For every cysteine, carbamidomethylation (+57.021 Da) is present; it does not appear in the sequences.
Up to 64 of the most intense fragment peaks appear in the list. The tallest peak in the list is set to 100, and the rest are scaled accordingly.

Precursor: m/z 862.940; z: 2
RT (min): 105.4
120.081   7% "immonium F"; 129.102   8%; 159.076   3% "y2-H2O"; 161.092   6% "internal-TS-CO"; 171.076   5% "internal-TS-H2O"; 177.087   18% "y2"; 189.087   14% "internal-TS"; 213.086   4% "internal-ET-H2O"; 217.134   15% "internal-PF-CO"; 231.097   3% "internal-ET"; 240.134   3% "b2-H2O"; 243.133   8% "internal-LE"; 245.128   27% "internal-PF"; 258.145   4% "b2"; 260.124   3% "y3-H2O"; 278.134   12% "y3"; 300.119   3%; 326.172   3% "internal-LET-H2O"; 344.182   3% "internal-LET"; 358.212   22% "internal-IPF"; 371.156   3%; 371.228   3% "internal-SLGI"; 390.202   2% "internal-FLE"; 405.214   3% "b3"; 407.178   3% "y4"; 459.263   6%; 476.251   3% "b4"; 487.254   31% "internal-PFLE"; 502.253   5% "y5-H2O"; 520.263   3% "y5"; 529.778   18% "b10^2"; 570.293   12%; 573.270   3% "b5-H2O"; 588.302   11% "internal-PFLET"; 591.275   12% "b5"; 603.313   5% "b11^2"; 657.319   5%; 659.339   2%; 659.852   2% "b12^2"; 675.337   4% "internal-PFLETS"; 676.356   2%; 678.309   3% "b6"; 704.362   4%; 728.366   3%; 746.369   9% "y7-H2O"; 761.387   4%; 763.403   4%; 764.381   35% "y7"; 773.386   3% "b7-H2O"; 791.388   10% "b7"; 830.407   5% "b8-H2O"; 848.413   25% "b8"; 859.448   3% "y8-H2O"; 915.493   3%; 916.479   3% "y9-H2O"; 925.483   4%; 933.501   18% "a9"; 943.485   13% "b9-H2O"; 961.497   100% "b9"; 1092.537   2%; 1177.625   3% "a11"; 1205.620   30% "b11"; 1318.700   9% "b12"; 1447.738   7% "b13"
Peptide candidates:
1) KEFADSLGIPFLETSA | 0.99
Chemical formula: C79H121N17O26; Matched intensity: 89%; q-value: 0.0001; Order not shown by the fragments: K1-E2, S15-A16

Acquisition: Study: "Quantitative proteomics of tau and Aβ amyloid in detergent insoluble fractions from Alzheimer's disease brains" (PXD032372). Species of origin: Homo sapiens. Conditions of this sample: material: frontal cortex; clinical group: Alzheimer's disease. The sample was digested using Lys-N. Spectra from Orbitrap Eclipse, fragmentation method HCD.